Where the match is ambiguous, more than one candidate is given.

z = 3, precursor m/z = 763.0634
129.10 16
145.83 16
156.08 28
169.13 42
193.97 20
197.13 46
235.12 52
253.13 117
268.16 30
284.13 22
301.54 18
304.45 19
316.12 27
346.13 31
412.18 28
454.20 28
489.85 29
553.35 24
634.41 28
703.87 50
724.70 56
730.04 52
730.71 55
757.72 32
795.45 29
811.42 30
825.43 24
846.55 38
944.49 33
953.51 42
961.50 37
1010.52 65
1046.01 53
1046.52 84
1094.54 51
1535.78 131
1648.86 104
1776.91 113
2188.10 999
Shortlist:
1. VPADQQLEIERLQAELSNPH	99%
PTMs: none
Formula: C98H159N29O34
Theoretical neutral mass: 2286.1604 Da
Bond coverage: 10 of 19
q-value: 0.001
Source protein: Protein FAM171A1 (FAM171A1, Q5VUB5)
Precursor neutral mass: 2286.168 Da
Ions assigned:
129.10 16 unassigned
145.83 16 unassigned
156.08 28 y1
169.13 42 a2
193.97 20 unassigned
197.13 46 b2
235.12 52 y2-H2O
253.13 117 y2
268.16 30 b3
284.13 22 unassigned
301.54 18 unassigned
304.45 19 unassigned
316.12 27 unassigned
346.13 31 unassigned
412.18 28 internal-PADQ
454.20 28 y4
489.85 29 unassigned
553.35 24 unassigned
634.41 28 unassigned
703.87 50 y12(2+)
724.70 56 unassigned
730.04 52 y19(3+)
730.71 55 unassigned
757.72 32 unassigned
795.45 29 unassigned
811.42 30 unassigned
825.43 24 unassigned
846.55 38 unassigned
944.49 33 y16-NH3(2+)
953.51 42 unassigned
961.50 37 unassigned
1010.52 65 y17(2+)
1046.01 53 y18(2+)
1046.52 84 unassigned
1094.54 51 y19(2+)
1535.78 131 y13
1648.86 104 y14
1776.91 113 y15
2188.10 999 y19

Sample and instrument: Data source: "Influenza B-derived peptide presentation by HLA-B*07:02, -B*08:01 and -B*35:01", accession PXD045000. The sample was obtained from Homo sapiens. The analysis was done without digesting the sample with a protease. The measurements were made on Q Exactive.